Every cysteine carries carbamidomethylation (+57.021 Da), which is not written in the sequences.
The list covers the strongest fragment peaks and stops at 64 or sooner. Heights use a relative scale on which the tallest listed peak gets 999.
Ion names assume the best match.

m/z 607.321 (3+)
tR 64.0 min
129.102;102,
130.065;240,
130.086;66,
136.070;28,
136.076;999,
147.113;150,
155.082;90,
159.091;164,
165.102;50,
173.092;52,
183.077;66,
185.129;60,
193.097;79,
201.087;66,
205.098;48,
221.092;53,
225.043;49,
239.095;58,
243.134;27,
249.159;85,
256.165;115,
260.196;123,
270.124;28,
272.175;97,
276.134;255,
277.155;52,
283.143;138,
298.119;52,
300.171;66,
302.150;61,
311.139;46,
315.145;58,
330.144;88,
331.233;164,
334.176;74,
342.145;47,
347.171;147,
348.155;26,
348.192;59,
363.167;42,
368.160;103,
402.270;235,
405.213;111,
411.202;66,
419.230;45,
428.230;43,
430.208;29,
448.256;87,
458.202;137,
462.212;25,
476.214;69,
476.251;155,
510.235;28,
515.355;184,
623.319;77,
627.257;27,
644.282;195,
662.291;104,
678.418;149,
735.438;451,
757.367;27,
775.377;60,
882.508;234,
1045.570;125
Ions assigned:
y1 +K	147.113
y2 +I	260.196
y3 +A	331.233
y4 +A	402.270
y5 +L	515.355
y6 +Y	678.418
y7 +G	735.438
y8 +F	882.508
y9 +Y	1045.570
b2 +EA	201.087
b3 +F	348.155
b4 +Q	476.214
b5 +W	662.291
b6 +L	775.377
y1-H2O	129.102
y1-NH3	130.086
b2-H2O	183.077
b3-H2O	330.144
b4-H2O	458.202
b5-H2O	644.282
b6-H2O	757.367
a2	173.092
LA internal	185.129
GY-CO internal	193.097
FG internal	205.098
GY internal	221.092
LY-CO internal	249.159
LAA internal	256.165
WL-CO internal	272.175
FQ internal	276.134
LY internal	277.155
YF-CO internal	283.143
WL internal	300.171
YF internal	311.139
QW internal	315.145
GYL internal	334.176
AFQ internal	347.171
YLA internal	348.192
YFG internal	368.160
GYLA internal	405.213
YLAA internal	419.230
QWL internal	428.230
FQW internal	462.212
Y immonium	136.076
W immonium	159.091
Peptide matches:
1. EAFQWLYFGYLAAIK [99%]
Backbone bonds with an ion: 13 of 14
Stretches of unproven order: E1-A2

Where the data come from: The proteins underwent trypsin digestion. Spectra were recorded on Q Exactive using HCD fragmentation.